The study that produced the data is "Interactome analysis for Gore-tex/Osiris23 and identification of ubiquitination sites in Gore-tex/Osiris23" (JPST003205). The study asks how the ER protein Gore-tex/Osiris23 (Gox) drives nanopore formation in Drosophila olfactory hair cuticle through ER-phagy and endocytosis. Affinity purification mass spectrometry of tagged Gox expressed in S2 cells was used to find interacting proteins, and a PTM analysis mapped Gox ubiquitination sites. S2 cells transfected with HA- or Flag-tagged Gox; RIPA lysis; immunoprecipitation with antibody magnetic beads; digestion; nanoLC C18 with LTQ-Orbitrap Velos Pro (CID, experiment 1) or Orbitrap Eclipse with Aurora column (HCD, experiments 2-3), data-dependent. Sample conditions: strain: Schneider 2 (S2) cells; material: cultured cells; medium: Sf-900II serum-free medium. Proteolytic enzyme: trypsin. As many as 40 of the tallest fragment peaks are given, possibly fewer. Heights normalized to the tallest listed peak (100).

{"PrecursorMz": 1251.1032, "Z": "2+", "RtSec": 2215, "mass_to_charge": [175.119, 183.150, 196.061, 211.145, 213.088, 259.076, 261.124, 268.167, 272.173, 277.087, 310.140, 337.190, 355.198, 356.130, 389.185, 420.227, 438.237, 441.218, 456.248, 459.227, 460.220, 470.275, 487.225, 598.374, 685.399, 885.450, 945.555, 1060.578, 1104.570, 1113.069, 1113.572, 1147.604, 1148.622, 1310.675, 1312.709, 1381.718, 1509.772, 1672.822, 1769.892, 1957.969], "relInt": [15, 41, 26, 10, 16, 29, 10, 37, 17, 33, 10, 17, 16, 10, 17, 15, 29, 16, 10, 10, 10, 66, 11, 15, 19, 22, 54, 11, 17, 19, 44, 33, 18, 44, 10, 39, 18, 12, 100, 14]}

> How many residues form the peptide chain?
Number of residues: 22.

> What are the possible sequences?
EM[+15.9949]PLGSTPYQAYSDFLSKPTPR (confident, 99%)

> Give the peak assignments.
175.119 (y1), 272.173 (y2), 470.275 (y4), 598.374 (y5), 685.399 (y6), 945.555 (y8), 1060.578 (y9), 1147.604 (y10), 1310.675 (y11), 1381.718 (y12), 1509.772 (y13), 1672.822 (y14), 1769.892 (y15), 885.450 (y15^2), 1957.969 (y17), 1113.069 (y20^2), 277.087 (b2), 487.225 (b4), 1104.570 (y20-NH3^2), 213.088 (b2-CH4SO), 259.076 (b2-H2O), 310.140 (b3-CH4SO), 356.130 (b3-H2O), 459.227 (a4), 183.150 (internal PL-CO), 211.145 (internal PL), 261.124 (internal PY), 268.167 (internal PLG), 355.198 (internal PLGS), 389.185 (internal PYQ), 456.248 (internal PLGST), 460.220 (internal PYQA), 1113.572 (y20^2 M+1)

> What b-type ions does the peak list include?
b2 and b4.

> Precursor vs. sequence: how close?
The expected m/z is 1251.1045, making the error -1.0 ppm.

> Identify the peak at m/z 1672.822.
m/z 1672.822 is y14: the last 14 residues (YQAYSDFLSKPTPR), charge 1+.

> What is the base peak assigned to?
The ion observed at m/z 1769.892 is y15. It represents the last 15 residues (PYQAYSDFLSKPTPR), charge 1+.